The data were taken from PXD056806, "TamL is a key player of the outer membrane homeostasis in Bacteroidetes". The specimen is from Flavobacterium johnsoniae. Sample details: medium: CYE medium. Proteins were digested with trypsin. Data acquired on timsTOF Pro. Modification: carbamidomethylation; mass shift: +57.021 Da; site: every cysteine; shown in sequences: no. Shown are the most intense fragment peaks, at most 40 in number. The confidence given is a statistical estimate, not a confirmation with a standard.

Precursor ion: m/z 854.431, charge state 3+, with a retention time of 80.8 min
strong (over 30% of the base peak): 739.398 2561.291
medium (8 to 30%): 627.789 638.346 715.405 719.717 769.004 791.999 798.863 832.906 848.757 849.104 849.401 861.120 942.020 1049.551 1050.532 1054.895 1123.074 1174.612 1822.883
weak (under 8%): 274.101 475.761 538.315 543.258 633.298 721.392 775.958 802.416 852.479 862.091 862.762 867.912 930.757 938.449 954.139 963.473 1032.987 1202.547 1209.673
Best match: ASGTFSEDPYKAVDQLITYTLNK (prob. 90%)
Mods: none; Formula: C115H177N27O39; Calculated monoisotopic mass: 2560.2697 Da; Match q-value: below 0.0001; Source protein: Uridine phosphorylase (SAMN05444388_110148, A0A1M5SV64); Location: 263-285; Taxon: Flavobacterium johnsoniae; Neutral mass: 2560.271 Da
Fragment matches:
638.346  y5
739.398  y6
852.479  y7
1049.551  y18++
1123.074  y19++
627.789  b12++
798.863  b15++
1822.883  b17
721.392  y6-H2O
538.315  y9-H2O++
848.757  p-NH3+++
2561.291  p